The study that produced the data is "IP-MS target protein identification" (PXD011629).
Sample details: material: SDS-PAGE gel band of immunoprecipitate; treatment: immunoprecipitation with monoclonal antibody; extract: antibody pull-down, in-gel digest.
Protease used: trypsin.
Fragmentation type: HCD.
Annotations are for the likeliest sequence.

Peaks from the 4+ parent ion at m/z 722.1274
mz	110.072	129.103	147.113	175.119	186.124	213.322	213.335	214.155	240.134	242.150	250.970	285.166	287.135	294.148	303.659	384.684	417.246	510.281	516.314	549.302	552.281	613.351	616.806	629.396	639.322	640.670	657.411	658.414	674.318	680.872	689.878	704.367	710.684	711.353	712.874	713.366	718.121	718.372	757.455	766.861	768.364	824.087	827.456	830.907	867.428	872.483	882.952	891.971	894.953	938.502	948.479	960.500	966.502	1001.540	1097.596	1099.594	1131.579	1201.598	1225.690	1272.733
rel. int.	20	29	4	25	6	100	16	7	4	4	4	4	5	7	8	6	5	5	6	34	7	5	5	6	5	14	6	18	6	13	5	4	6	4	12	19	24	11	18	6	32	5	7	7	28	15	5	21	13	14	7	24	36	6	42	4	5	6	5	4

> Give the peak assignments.
175.12 [y(1)+]; 417.25 [y(3)+]; 516.31 [y(4)+]; 629.40 [y(5)+]; 757.46 [y(6)+]; 872.48 [y(7)+]; 1097.60 [y(9)+]; 549.30 [y(9)++]; 1225.69 [y(10)+]; 613.35 [y(10)++]; 827.46 [y(14)++]; 891.97 [y(15)++]; 960.50 [y(16)++]; 640.67 [y(16)+++]; 285.17 [b(2)+]; 510.28 [b(4)+]; 639.32 [b(5)+]; 768.36 [b(6)+]; 384.68 [b(6)++]; 867.43 [b(7)+]; 966.50 [b(8)+]; 552.28 [b(9)++]; 616.81 [b(10)++]; 674.32 [b(11)++]; 766.86 [b(13)++]; 830.91 [b(14)++]; 894.95 [b(15)++]; 287.14 [y(2)-NH3+]; 938.50 [a(8)+]; 186.12 [GK internal]; 214.16 [QL-CO internal]; 242.15 [QL internal]; 110.07 [imm. H]

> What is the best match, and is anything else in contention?
RQPQEEVVHEDQGKKPQDQLVIER
Est. probability: 0.99

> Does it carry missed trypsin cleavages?
The count is 2, after R1 and K14.